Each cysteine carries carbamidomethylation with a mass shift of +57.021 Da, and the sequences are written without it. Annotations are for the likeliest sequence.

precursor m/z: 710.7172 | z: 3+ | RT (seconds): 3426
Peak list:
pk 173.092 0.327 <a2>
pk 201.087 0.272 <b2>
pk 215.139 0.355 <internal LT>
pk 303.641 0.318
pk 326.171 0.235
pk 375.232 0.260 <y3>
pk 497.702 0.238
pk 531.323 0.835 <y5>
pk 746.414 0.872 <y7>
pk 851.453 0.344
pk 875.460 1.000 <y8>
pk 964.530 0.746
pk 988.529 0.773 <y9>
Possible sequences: {"AEEELTGLVSLLESQGVTVR": "90%"}
Molecular formula: C91H156N24O34; Error: +3.8 ppm; Intensity explained: 71%; Bonds covered: 6 of 19; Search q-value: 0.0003; Protein: Glycine amidinotransferase (RAM_32010, A0A9R0P264); Position in protein: 63-82; Precursor neutral mass: 2129.130 Da; Order taken from the database: A1-E2, E3-L11, S14-Q15, G16-V17, T18-R20

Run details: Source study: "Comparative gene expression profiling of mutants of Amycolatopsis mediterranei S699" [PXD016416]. The analysed material came from Amycolatopsis mediterranei S699. Conditions of this sample: material: cells. Proteins were digested with trypsin. Instrument for these spectra: Q Exactive.